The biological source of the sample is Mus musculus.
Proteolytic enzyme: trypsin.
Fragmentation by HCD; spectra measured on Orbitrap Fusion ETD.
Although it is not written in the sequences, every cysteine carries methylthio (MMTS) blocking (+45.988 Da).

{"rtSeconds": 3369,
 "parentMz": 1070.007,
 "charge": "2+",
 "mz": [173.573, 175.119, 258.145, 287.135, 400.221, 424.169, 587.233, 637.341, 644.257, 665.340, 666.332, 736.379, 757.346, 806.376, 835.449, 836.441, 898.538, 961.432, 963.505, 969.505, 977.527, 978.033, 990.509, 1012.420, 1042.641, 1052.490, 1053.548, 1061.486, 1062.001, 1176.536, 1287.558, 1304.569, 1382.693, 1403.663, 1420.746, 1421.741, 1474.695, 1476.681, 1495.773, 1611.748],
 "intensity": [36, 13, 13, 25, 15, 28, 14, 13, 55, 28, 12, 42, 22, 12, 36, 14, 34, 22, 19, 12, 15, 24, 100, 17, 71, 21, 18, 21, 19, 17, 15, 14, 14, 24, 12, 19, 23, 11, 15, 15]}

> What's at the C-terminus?
K, that is, lysine.

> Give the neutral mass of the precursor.
In daltons, 2137.999, from (m/z − 1.00728) × 2.

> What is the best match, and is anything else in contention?
SAQLQHAVQSQGFIGYCQK [99%]

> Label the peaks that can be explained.
y3 = 424.17, y4 = 587.23, y5 = 644.26, y6 = 757.35, y8 = 961.43, y10 = 1176.54, y11 = 1304.57, y12 = 1403.66, y13 = 1474.70, y14 = 1611.75, y14++ = 806.38, b3 = 287.14, b4 = 400.22, b6 = 665.34, b7 = 736.38, b8 = 835.45, b9 = 963.51, b13 = 1382.69, b14 = 1495.77, y2-NH3 = 258.15, y11-NH3 = 1287.56, a6 = 637.34, parent-NH3++ = 1061.49